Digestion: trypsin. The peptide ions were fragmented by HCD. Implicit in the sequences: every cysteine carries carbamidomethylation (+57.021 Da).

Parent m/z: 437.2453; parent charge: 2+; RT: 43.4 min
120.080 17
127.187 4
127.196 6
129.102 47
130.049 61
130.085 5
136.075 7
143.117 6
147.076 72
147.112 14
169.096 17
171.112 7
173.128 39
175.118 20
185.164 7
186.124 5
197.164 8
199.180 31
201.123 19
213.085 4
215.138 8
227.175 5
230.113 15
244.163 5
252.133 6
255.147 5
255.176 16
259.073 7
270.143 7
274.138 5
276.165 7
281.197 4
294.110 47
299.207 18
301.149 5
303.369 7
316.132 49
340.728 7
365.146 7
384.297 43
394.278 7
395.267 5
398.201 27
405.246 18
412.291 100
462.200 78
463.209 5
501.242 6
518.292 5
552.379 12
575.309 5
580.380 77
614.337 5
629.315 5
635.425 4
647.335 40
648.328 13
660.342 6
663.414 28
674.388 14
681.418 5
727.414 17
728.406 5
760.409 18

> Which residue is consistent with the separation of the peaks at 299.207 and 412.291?
The match is leucine or isoleucine (L/I): gap 113.084, residue mass 113.084.

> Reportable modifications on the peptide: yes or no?
Yes, it has oxidation on M7.

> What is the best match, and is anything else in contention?
#1 KGLIPAM(ox)Q (99%)

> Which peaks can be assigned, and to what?
130.049 y(1)-NH3, 143.117 GL-CO internal, 147.076 y(1), 169.096 b(2)-NH3, 171.112 GL internal, 186.124 b(2), 199.180 LI-CO internal, 227.175 LI internal, 230.113 y(2)-CH4SO, 255.176 b(5)^2, 281.197 b(3)-H2O, 294.110 y(2), 299.207 b(3), 301.149 y(3)-CH4SO, 316.132 PAM(ox) internal, 365.146 y(3), 384.297 a(4), 394.278 b(4)-H2O, 395.267 b(4)-NH3, 398.201 y(4)-CH4SO, 405.246 precursor-CH4SO^2, 412.291 b(4), 462.200 y(4), 580.380 b(6), 663.414 b(7)-CH4SO, 727.414 b(7)

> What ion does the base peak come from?
m/z 412.291 is b(4): the first 4 residues (KGLI), charge 1+.

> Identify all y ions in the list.
y1, y2, y3 and y4.